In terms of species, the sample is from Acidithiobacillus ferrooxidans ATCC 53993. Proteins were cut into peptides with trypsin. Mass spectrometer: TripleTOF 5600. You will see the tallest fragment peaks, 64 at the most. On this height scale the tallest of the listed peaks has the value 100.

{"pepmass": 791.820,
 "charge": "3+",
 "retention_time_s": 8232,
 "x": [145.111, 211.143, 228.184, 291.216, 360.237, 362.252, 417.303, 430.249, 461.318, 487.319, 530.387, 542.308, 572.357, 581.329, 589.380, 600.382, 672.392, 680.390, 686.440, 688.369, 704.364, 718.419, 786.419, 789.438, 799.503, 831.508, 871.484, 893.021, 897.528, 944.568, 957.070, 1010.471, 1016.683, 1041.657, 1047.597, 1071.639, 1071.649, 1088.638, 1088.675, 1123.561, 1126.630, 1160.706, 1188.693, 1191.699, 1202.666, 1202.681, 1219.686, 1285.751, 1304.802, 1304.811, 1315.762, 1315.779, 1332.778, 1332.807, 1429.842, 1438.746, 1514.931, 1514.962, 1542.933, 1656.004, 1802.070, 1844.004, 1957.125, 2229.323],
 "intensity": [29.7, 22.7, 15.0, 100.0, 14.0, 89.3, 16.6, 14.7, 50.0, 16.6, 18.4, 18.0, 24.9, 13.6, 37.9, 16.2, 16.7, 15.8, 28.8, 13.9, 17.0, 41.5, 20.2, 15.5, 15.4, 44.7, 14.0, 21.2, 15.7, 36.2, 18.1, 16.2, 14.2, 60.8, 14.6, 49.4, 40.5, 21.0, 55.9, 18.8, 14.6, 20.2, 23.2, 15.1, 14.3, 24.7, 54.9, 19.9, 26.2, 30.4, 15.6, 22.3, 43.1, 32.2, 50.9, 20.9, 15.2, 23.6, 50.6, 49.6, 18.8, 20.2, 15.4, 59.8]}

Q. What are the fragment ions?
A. 291.22 y1 +K(+144.10), 362.25 y2 +A, 461.32 y3 +V, 589.38 y4 +Q, 718.42 y5 +E, 831.51 y6 +L, 1041.66 y8 +PI, 1285.75 y10 +ML, 1957.13 y16, 417.30 b1 +(+144.10)-K(+144.10), 530.39 b2 +I, 487.32 b6^2, 1088.68 b7 +D, 1219.69 b8 +M, 1332.78 b9 +L, 1429.84 b10 +P, 1542.93 b11 +I, 1656.00 b12 +L, 893.02 b13^2 +E, 957.07 b14^2 +Q, 572.36 y4-NH3, 686.44 b4-H2O, 1071.64 b7-NH3, 1202.68 b8-NH3, 1315.76 b9-NH3, 1514.93 a11, 211.14 int. LP, 581.33 int. PILEQ, 145.11 intact tag

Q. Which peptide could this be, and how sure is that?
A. (+144.10)-K(+144.10)ISSIRDMLPILEQVAK(+144.10) - 99%

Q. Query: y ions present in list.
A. y1, y2, y3, y4, y5, y6, y8, y10 and y16.